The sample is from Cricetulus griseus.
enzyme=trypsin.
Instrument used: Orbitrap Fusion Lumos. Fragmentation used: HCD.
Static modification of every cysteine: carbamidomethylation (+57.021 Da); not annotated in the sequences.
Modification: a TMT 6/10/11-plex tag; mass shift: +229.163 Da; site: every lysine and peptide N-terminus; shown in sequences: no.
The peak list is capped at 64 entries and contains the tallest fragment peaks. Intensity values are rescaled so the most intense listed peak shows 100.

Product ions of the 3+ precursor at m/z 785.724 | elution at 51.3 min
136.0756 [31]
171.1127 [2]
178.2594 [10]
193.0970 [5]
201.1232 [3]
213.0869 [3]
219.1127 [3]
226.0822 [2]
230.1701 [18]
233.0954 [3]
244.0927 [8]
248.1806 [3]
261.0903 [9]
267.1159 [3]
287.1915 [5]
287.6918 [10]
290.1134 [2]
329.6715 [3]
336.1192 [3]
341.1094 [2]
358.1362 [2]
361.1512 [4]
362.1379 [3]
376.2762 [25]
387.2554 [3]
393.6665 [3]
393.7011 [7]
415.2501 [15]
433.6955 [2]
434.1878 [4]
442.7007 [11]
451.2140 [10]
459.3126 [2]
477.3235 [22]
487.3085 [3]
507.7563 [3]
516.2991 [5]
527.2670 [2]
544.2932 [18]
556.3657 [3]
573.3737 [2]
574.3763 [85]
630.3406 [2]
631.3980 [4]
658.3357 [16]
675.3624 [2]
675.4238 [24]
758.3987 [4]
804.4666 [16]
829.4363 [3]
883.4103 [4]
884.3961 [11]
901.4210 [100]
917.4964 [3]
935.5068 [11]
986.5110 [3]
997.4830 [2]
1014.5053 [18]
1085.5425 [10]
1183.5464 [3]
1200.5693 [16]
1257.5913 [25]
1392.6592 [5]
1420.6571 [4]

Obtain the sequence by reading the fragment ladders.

The precursor has m/z 785.724 and charge 3+, which gives a neutral mass of 2354.150 Da.

y series, reading in from the C-terminus, initial value water plus a proton (19.018):
y1 376.2762: +357.2584 = K(+229.16)
y2 477.3235: +101.0473 = T
y3 574.3763: +97.0528 = P
y4 675.4238: +101.0475 = T
y5 804.4666: +129.0428 = E
y6 935.5068: +131.0402 = M
Delta mass, final y ion to intact peptide (MH+): 1419.65 = a stretch of undetermined residues

b series, read from the N-terminus, starting from a proton (1.007):
b1 287.1915: +286.1842 = G with the terminal +229.16
b2 415.2501: +128.0586 = Q
b3 544.2932: +129.0431 = E
b4 658.3357: +114.0425 = N
b6 901.4210: +243.0853 = a mass that would fit D + Q, or E + N, or G + W
b7 1014.5053: +113.0843 = L/I
b8 1085.5425: +71.0372 = A
b9 1200.5693: +115.0268 = D
b10 1257.5913: +57.0220 = G
b11 1420.6571: +163.0658 = Y

Together the steps give GQEN<gap 243.0853>LADGYMETPTK, with each open stretch written as its mass. L is written for L/I.

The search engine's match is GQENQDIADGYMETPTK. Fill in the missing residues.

The gap of 243.0853 is QD, calculated 243.086.
Its calculated mass is 2354.147 Da, and the precursor gives 2354.150.

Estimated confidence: 99%
Fragment annotation: {"376.28": "y(1)", "477.32": "y(2)", "574.38": "y(3)", "287.69": "y(3)^2+", "675.42": "y(4)", "804.47": "y(5)", "935.51": "y(6)", "287.19": "b(1)", "415.25": "b(2)", "544.29": "b(3)", "658.34": "b(4)", "901.42": "b(6)", "1014.51": "b(7)", "1085.54": "b(8)", "1200.57": "b(9)", "1257.59": "b(10)", "1420.66": "b(11)", "459.31": "y(2)-H2O", "556.37": "y(3)-H2O", "917.50": "y(6)-H2O", "527.27": "b(3)-NH3", "883.41": "b(6)-H2O", "884.40": "b(6)-NH3", "997.48": "b(7)-NH3", "1183.55": "b(9)-NH3", "387.26": "a(2)", "516.30": "a(3)", "630.34": "a(4)", "986.51": "a(7)", "1392.66": "a(11)", "226.08": "int EN-H2O", "233.10": "int ME-CO", "244.09": "int EN", "261.09": "int ME", "336.12": "int DGY", "358.14": "int NQD", "362.14": "int MET", "136.08": "Imm-Y", "230.17": "tag ion"}